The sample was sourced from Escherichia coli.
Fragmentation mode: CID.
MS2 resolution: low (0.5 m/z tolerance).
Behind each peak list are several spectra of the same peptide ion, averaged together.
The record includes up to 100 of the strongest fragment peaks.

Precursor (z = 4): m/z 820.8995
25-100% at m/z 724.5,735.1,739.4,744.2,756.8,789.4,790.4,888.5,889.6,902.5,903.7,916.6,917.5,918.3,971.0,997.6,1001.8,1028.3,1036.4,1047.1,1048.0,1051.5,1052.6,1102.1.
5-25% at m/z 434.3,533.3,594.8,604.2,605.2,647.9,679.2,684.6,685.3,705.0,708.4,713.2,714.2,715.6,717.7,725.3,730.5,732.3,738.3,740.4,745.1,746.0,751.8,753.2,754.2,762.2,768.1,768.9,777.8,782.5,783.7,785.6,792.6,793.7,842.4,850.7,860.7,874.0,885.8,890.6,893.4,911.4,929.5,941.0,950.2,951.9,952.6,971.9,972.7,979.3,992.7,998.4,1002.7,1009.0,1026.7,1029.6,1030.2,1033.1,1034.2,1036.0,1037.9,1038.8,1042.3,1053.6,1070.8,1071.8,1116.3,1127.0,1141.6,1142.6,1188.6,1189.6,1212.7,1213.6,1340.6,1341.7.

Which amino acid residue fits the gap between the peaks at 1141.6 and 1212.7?
The interval measures 71.1 and matches alanine (A), residue mass 71.0.

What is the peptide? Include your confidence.
AADREAVESVLAQHGLADC[Carbamidomethyl]VHYVGQAVSGDR
Match confidence: very strong, 99%

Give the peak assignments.
y4: 434.3
y5: 533.3
y6: 604.2
y13^2: 724.5
y7: 732.3
b14^2: 739.4
b21^3: 744.2
b15^2: 768.1
y8: 789.4
y8+i: 790.4
b8: 842.4
y16^2: 874.0
y9: 888.5
y9+i: 889.6
y17^2: 902.5
b18^2: 917.5
b9: 929.5
y18^2: 971.0
b19^2: 997.6
b20^2 or y29^3: 1047.1
y10: 1051.5
y10+i: 1052.6
y20^2 or y30^3: 1070.8
y21^2: 1127.0
b11: 1141.6
b11+i: 1142.6
y11: 1188.6
y11+i: 1189.6
b12: 1212.7
b12+i: 1213.6
b13: 1340.6
b13+i: 1341.7

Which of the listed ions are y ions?
y4, y5, y6, y7, y8, y9, y10, y11, y13, y16, y17, y18 and y21.